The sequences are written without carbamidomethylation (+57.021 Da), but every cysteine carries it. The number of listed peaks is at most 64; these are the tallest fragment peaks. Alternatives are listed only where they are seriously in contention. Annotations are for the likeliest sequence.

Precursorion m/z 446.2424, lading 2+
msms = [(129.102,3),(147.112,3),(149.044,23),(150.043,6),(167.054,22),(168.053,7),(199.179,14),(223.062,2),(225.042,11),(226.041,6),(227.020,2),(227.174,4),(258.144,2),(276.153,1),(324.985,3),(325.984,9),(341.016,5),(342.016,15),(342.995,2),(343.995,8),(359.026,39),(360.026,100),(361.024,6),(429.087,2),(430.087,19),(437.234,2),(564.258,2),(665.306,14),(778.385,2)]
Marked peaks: y_1+ +K (147.112), y_2+ +E (276.153), y_5+ +SSN (564.258), y_6+ +T (665.306), y_7+ +I (778.385), b_2+ +II (227.174), y_1-H2O+ (129.102), y_2-H2O+ (258.144), a_2+ (199.179), parent-H2O++ (437.234)
Interpretation: IITSSNEK 0.90
Modifications: none
Elemental formula: C37H66N10O15
Theoretical neutral mass: 890.4709 Da
Explained intensity: 14%
Cleavages seen: 5 of 7
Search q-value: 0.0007
Observed mass: 890.470 Da
Stretches of unproven order: S4-N6

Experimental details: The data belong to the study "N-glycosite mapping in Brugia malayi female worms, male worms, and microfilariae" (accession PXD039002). Sample: Brugia malayi. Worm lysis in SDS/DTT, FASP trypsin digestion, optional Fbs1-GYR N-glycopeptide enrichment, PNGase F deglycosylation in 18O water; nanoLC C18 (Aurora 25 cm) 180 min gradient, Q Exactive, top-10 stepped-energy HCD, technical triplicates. Experimental condition: material: whole worms; time: adult female; treatment: PNGase F deglycosylation in 18O water; extract: total tryptic peptides (no enrichment). The digest was prepared with trypsin. How were the spectra acquired? On Q Exactive, using HCD.